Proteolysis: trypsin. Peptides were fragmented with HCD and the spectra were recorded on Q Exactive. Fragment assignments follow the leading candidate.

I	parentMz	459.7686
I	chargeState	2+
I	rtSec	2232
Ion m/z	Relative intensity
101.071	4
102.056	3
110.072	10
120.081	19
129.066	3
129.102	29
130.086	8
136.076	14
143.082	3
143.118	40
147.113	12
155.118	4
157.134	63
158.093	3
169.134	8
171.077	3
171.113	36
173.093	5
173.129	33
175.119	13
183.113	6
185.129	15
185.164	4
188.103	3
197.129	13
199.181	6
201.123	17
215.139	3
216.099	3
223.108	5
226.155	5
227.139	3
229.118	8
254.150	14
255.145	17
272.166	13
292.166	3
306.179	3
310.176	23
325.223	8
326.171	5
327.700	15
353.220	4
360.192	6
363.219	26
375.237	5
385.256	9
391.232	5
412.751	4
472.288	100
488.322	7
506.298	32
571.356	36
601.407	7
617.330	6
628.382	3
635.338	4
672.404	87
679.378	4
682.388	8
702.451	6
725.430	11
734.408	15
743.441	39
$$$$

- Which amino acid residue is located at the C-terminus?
  K, lysine.

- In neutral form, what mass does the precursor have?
  917.523 Da, from (m/z − 1.00728) × 2.

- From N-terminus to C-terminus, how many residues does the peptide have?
  8 residues long.

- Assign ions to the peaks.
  [(147.113, "y1"), (310.176, "y2"), (506.298, "y4"), (635.338, "y5"), (734.408, "y6"), (185.129, "b2"), (129.102, "y1-H2O"), (130.086, "y1-NH3"), (292.166, "y2-H2O"), (391.232, "y3-H2O"), (617.330, "y5-H2O"), (157.134, "a2"), (326.171, "int VEP"), (360.192, "int PVY"), (102.056, "E immonium"), (136.076, "Y immonium")]

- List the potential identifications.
  1) AIVEPVYK: 99%

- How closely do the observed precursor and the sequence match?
  Computed m/z 459.7684, giving +0.5 ppm error.

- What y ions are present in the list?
  y1, y2, y4, y5 and y6.